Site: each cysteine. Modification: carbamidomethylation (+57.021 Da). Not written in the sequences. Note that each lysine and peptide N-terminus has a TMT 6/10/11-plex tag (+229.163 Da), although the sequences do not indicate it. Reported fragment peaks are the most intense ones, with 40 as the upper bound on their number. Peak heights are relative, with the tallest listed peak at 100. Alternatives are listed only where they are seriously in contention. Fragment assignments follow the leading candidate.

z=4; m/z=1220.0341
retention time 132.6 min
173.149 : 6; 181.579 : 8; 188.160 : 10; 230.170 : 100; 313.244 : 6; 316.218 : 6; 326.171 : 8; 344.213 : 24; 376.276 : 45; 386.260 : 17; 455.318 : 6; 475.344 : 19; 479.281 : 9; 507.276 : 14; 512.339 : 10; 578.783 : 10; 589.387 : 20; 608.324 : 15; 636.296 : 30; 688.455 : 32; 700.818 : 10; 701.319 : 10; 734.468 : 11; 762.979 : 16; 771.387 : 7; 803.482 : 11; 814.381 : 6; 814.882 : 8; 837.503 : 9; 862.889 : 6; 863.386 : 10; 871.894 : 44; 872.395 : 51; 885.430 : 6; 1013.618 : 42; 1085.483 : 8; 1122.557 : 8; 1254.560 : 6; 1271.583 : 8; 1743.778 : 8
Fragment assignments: [(376.276, "y1"), (475.344, "y2"), (589.387, "y3"), (688.455, "y4"), (803.482, "y5"), (1013.618, "y7"), (734.468, "y9++"), (762.979, "y10++"), (344.213, "b1"), (507.276, "b2"), (608.324, "b3"), (771.387, "b4"), (885.430, "b5"), (578.783, "b7++"), (1271.583, "b8"), (636.296, "b8++"), (700.818, "b9++"), (814.381, "b11++"), (871.894, "b12++"), (1254.560, "b8-NH3"), (862.889, "b12-H2O++"), (863.386, "b12-NH3++"), (316.218, "a1"), (479.281, "a2"), (326.171, "int. PLD"), (455.318, "int. PK"), (512.339, "int. GPK"), (230.170, "cleaved tag"), (701.319, "b9++ M+1"), (814.882, "b11++ M+1"), (872.395, "b12++ M+1")]
Hits:
* NYTYNRDDEINDIES(+79.97)DNS(+79.97)S(+79.97)DNES(+79.97)IGPKPLDVNVK, 85%
Mods: phosphorylation on S15, phosphorylation on S18, phosphorylation on S19 and phosphorylation on S23; Calculated monoisotopic mass: 4876.1052 Da; Error: +0.4 ppm; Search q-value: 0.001; Source protein: Heat shock protein 86 family protein (PF3D7_0708500, Q8IC04); Position in protein: 761-794; Protein's organism: Plasmodium falciparum

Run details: Organism(s): Plasmodium falciparum 3D7. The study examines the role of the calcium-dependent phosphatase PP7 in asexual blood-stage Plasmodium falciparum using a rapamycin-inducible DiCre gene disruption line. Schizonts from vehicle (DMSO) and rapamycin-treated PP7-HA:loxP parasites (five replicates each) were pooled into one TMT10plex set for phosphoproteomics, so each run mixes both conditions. Recorded for this sample: strain: 3D7 DiCre PP7-HA:loxP; material: schizonts (saponin-lysed parasite pellet); medium: RPMI 1640 with Albumax II in human erythrocytes; extract: SMOAC phosphopeptide enrichment, basic reversed-phase fractionation; tmt channels: vehicle (DMSO) vs rapamycin-induced PP7 disruption, 5 each; fraction: fraction 4. Digestion enzyme: trypsin. Fragmentation: HCD; instrument: Orbitrap Eclipse.